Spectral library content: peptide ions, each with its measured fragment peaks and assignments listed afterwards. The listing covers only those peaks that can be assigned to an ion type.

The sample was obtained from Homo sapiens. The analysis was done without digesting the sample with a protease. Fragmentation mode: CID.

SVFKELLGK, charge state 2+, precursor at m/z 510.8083
159.112 , 1171 <a2+>
187.107 , 896 <b2+>
204.134 , 440 <y2+>
276.171 , 569 <int(FK)>
300.191 , 795 <y3-NH3+>
317.218 , 428 <y3+>
417.758 , 10000 <y7++>
430.303 , 984 <y4+>
541.336 , 472 <y5-H2O+>
559.346 , 2676 <y5+>
591.312 , 546 <b5+>
687.440 , 2236 <y6+>
704.399 , 530 <b6+>
816.500 , 888 <y7-H2O+>
817.485 , 1255 <b7+>
834.508 , 7104 <y7+>
874.502 , 592 <b8+>
Assignment confidence: 0.99

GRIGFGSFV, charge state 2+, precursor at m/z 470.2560
197.104 , 420 <b2-NH3+>
207.113 , 322 <int(SF-CO)>
214.130 , 660 <b2+>
235.108 , 419 <int(SF)>
265.155 , 3478 <y2+>
327.215 , 336 <b3+>
352.187 , 427 <y3+>
384.236 , 768 <b4+>
391.197 , 674 <y4-H2O+>
402.711 , 9961 <b8-H2O++>
409.209 , 820 <y4+>
411.717 , 7631 <b8++>
461.250 , 306 <precursor-H2O++>
531.304 , 2566 <b5+>
556.277 , 611 <y5+>
588.327 , 1542 <b6+>
613.299 , 504 <y6+>
657.349 , 756 <b7-H2O+>
675.358 , 6717 <b7+>
726.383 , 1317 <y7+>
804.417 , 465 <b8-H2O+>
822.427 , 10000 <b8+>
Assignment confidence: 0.99

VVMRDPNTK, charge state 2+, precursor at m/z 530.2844
248.160 , 206 <y2+>
313.150 , 173 <int(PNT)>
431.215 , 113 <y7++>
441.245 , 533 <y4-H2O+>
442.227 , 276 <y4-NH3+>
459.256 , 7402 <y4+>
486.285 , 174 <b4+>
601.313 , 10000 <b5+>
812.410 , 267 <b7+>
844.401 , 144 <y7-NH3+>
861.425 , 298 <y7+>
913.458 , 240 <b8+>
Assignment confidence: 0.99